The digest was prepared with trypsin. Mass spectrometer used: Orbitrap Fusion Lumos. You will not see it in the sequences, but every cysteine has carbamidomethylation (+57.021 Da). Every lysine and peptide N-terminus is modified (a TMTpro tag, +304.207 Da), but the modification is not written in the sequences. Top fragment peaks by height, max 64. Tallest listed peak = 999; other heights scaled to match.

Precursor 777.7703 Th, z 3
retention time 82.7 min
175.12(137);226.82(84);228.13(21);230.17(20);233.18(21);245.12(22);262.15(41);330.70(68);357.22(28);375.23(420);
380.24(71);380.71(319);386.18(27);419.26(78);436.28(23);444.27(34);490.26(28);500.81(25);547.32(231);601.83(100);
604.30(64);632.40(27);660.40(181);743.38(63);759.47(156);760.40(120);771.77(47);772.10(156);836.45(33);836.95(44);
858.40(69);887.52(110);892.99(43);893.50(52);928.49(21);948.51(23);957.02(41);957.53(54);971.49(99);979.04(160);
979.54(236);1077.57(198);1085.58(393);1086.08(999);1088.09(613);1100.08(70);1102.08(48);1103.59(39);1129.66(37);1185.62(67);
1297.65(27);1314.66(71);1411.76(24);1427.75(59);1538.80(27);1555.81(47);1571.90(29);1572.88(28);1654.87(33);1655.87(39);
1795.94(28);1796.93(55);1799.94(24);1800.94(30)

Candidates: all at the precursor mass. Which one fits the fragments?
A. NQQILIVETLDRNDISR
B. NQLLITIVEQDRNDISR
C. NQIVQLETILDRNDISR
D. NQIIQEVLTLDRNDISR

Answer: C (NQIVQLETILDRNDISR).

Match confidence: near certain, 99%
Identified fragments: y1+ 175.12, internal-VQ 228.13, y2-NH3+ 245.12, y2+ 262.15, y3-H2O+ 357.22, y3+ 375.23, y6++ 380.71, internal-DRN 386.18, b1+ 419.26, y4+ 490.26, b2+ 547.32, y10++ 601.83, y5+ 604.30, a3+ 632.40, b3+ 660.40, y6-NH3+ 743.38, b4+ 759.47, y6+ 760.40, p-H2O+++ 771.77, p-NH3+++ 772.10, y14++ 836.45, y14++ iso1 836.95, y7-NH3+ 858.40, b5+ 887.52, y15++ 892.99, y15++ iso1 893.50, y16-NH3++ 948.51, y16++ 957.02, y16++ iso1 957.53, y8-NH3+ 971.49, b14++ 979.04, b14++ iso1 979.54, b7+ 1129.66, y10-NH3+ 1185.62, y11-NH3+ 1314.66, y12-NH3+ 1427.75, y13-NH3+ 1555.81, b11+ 1571.90, y14-NH3+ 1654.87, y14-NH3+ iso1 1655.87